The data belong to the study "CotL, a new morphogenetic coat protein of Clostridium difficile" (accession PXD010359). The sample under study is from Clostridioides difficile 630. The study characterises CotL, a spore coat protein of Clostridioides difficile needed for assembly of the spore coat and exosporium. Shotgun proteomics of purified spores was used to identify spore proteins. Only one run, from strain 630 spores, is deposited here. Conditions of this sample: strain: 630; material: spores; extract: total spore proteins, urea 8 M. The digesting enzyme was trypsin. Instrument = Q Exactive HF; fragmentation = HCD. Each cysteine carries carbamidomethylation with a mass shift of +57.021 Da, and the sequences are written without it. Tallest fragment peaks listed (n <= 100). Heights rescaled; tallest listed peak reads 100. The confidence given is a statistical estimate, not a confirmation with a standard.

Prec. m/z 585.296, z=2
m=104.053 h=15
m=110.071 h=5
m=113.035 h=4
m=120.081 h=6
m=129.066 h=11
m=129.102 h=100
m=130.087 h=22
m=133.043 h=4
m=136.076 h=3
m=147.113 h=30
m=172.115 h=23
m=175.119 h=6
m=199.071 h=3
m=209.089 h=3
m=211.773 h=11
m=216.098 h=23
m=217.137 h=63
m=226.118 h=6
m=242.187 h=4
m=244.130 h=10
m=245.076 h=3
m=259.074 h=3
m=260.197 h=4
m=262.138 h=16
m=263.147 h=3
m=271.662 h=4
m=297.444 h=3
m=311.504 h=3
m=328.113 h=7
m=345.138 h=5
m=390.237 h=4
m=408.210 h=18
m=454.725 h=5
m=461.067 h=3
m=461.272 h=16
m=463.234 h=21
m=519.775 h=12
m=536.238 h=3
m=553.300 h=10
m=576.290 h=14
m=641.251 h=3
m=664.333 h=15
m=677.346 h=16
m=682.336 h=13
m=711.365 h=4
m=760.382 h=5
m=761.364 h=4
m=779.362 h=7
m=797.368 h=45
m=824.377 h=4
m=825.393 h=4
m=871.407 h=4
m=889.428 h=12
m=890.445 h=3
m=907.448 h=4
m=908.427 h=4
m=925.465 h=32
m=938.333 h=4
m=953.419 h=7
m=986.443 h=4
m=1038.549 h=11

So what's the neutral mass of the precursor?
That works out to 1168.577 Da: (m/z − 1.00728) × 2.

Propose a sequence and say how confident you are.
- MLKDEYKDK (99%)

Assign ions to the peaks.
104.053 is imm M | 129.102 is y1-H2O+ | 130.087 is y1-NH3+ | 136.076 is imm Y | 147.113 is y1+ | 217.137 is a2+ | 242.187 is int LK | 244.130 is y2-H2O+ | 245.076 is int DE | 262.138 is y2+ | 390.237 is y3+ | 454.725 is b7++ | 463.234 is y7++ | 519.775 is y8++ | 536.238 is int KDEY | 553.300 is y4+ | 576.290 is precursor-H2O++ | 664.333 is y5-H2O+ | 682.336 is y5+ | 779.362 is y6-H2O+ | 797.368 is y6+ | 890.445 is b7-H2O+ | 907.448 is y7-H2O+ | 908.427 is y7-NH3+ | 925.465 is y7+ | 1038.549 is y8+
Likely interfering peptide: TNEM[Oxidation]TDSNIK, 2+, precursor 584.76. Ions: 216.098 is b2+ | 260.197 is y2+ | 345.138 is b3+ | 461.272 is y4+ | 677.346 is y6+ | 824.377 is y7+ | 953.419 is y8+